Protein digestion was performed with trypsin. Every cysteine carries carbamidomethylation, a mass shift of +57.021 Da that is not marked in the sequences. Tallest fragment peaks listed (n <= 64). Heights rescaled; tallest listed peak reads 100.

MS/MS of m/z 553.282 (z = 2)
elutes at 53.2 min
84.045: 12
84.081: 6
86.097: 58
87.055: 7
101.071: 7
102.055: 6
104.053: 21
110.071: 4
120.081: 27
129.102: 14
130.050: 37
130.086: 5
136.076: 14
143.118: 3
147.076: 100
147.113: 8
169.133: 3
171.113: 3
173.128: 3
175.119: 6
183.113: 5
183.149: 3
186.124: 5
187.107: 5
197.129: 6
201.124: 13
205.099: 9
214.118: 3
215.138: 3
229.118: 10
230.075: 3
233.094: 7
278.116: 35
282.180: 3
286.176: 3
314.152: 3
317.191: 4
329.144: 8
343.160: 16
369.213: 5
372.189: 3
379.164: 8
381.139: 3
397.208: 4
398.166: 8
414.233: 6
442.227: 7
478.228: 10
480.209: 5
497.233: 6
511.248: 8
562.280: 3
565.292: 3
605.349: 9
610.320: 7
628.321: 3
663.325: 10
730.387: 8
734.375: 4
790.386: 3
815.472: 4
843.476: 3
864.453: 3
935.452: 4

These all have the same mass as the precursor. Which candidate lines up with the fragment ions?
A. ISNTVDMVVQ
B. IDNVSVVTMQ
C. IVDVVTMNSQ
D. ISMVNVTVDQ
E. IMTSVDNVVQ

IDNVSVVTMQ, choice B.

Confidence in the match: 99%
Annotation: 147.076 y1, 278.116 y2, 379.164 y3, 478.228 y4, 229.118 b2, 343.160 b3, 442.227 b4, 628.321 b6, 130.050 y1-NH3, 511.248 b5-H2O, 610.320 b6-H2O, 201.124 a2, 414.233 a4, 186.124 int NV-CO, 187.107 int VS, 205.099 int TM-CO, 214.118 int NV, 230.075 int DN, 233.094 int TM, 286.176 int VSV, 329.144 int DNV, 84.045 immonium Q-NH3, 86.097 immonium L/I, 87.055 immonium N, 101.071 immonium Q, 104.053 immonium M